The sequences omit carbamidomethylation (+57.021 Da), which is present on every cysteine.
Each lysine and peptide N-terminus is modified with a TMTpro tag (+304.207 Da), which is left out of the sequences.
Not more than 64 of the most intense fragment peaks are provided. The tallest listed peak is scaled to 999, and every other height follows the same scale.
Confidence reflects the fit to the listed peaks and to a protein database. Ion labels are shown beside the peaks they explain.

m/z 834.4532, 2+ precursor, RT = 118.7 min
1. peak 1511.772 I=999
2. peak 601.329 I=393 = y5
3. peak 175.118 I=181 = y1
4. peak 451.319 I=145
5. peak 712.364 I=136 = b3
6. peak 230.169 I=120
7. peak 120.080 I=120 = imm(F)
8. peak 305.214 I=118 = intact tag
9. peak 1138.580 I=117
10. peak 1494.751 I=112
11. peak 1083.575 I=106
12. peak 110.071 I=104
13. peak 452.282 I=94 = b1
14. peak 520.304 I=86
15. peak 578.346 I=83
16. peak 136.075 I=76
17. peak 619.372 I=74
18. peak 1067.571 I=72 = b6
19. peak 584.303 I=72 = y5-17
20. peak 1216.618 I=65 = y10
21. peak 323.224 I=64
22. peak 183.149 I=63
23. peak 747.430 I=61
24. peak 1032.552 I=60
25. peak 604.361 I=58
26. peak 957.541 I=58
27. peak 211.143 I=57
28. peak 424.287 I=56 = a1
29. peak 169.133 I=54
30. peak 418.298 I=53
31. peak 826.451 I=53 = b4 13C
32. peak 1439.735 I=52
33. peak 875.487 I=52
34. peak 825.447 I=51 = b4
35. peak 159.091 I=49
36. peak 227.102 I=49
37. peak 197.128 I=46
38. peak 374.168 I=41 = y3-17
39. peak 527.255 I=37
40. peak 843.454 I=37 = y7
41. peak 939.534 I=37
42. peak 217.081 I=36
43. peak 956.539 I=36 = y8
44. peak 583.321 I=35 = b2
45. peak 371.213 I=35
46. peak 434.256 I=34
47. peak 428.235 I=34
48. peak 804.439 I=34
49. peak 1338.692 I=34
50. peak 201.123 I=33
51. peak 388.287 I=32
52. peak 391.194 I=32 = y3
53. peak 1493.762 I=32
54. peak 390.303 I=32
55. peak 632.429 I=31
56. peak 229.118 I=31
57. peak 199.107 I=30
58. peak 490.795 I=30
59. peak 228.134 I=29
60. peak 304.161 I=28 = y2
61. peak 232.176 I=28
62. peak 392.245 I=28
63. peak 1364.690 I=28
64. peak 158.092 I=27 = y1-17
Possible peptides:
  FMELLEPLSER [99%]
Modifications: only the fixed ones | Elemental formula: C69[13C]7H123N15[15N]2O22S | Calculated mass: 1666.8925 Da | Error: -0.4 ppm | Backbone bonds with an ion: 8 of 10 | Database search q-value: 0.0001 | Protein: Spectrin beta chain, non-erythrocytic 1 (Sptbn1, Q62261) | Location: 1467-1477 | Stretches of unproven order: L5-E6, P7-L8

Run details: Organism(s): Mus musculus. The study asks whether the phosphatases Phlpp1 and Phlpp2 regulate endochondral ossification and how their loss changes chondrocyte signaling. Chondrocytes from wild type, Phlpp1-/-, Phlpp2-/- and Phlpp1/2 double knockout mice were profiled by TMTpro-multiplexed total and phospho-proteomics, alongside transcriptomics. Recorded for this sample: material: chondrocytes; extract: total protein (unenriched); fraction: 10. Protein cleavage by trypsin. Instrument: Orbitrap Fusion Lumos.